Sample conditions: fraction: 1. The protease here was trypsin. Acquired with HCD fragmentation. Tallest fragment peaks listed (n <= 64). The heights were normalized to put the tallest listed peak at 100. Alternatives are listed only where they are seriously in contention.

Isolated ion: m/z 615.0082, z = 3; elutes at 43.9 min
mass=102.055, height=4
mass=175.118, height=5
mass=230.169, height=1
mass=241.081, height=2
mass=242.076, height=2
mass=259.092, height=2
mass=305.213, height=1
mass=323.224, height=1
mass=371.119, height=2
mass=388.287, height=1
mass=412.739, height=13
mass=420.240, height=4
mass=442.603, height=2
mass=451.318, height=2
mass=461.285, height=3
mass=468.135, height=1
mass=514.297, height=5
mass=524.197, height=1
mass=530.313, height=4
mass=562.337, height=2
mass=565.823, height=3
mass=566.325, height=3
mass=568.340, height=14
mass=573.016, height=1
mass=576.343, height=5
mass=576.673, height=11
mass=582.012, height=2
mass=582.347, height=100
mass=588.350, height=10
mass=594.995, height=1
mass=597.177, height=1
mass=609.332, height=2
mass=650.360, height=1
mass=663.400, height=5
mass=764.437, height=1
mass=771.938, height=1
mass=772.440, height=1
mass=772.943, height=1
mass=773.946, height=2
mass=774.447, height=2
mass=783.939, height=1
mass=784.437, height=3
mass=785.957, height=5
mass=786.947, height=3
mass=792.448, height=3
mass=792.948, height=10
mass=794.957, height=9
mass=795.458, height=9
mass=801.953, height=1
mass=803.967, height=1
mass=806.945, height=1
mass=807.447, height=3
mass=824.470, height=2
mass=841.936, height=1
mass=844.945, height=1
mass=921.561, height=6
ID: [TMTpro]-DK[TMTpro]S[Phospho]PGRPLER
Conf.: 55%
Also possible: none in contention
Measured neutral mass: 1842.003 Da
Annotated peaks: 582.347 -> prec-H3PO4+++; 412.739 -> y7++; 921.561 -> b3-H3PO4+; 175.118 -> y1+; 663.400 -> y9-H3PO4++; 514.297 -> y4+; 785.957 -> b9-H3PO4++; 420.240 -> b1+; 102.055 -> immonium E; 807.447 -> y7-NH3+; 461.285 -> b3-H3PO4++; 824.470 -> y7+; 609.332 -> prec-NH3+++; 305.213 -> tag ion; 650.360 -> internal PGRPLE